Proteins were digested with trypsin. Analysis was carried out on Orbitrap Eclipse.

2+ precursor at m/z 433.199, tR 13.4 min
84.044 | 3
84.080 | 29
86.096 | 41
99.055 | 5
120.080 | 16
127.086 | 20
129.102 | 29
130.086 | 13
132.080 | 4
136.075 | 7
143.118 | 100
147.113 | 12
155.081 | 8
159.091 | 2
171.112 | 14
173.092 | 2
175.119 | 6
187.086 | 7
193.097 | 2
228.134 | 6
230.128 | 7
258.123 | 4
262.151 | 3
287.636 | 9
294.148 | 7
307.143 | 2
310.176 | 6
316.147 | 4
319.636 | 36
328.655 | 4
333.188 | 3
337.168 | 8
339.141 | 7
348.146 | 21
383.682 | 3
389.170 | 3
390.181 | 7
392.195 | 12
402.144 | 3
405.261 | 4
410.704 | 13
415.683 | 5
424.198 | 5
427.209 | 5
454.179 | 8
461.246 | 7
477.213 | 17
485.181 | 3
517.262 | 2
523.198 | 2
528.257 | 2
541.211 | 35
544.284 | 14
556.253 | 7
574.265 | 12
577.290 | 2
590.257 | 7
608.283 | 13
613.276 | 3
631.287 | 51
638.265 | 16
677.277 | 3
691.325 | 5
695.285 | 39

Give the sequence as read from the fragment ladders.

In neutral form, the 2+ precursor at m/z 433.199 has a mass of 864.383 Da.

y ladder, read from the C-terminal end, beginning with water plus a proton (19.018):
y1 147.113: +128.095 = K
y2 294.148: +147.035 = M(+15.99)
y3 454.179: +160.031 = C(+57.02)
y4 541.211: +87.032 = S
y5 638.265: +97.054 = P
y6 695.285: +57.020 = G
Mass difference, last y ion to MH+: 170.11 = a gap (could be A + V, or G + L/I, in either order)

b series, reading in from the N-terminus, initial value a proton (1.007):
b2 171.112: +170.105 = a gap (could be A + V, or G + L/I, in either order)
b3 228.134: +57.022 = G

So far the sequence reads (170.105 Da)GPSC(cam)M(ox)K, with masses in place of the unread parts.

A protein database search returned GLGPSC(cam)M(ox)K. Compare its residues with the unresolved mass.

170.105 Da is GL, whose residues add up to 170.106.
The whole peptide comes to 864.383 Da, against 864.383 measured.

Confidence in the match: almost certain, 99%
Interpreted peaks: y1 (147.113); y2 (294.148); y3 (454.179); y4 (541.211); y5 (638.265); y5^2 (319.636); y6 (695.285); y6^2 (348.146); b2 (171.112); b3 (228.134); y1-18 (129.102); y1-17 (130.086); y3-64 (390.181); y4-64 (477.213); y4-18 (523.198); y5-64 (574.265); y5-64^2 (287.636); y6-64 (631.287); y6-18 (677.277); y6-64^2 (316.147); y6-18^2 (339.141); a2 (143.118); parent-18^2 (424.198); GP-28 internal (127.086); GP internal (155.081); GPSC(cam) internal (402.144); Imm-K-17 (84.080); Imm-L/I (86.096)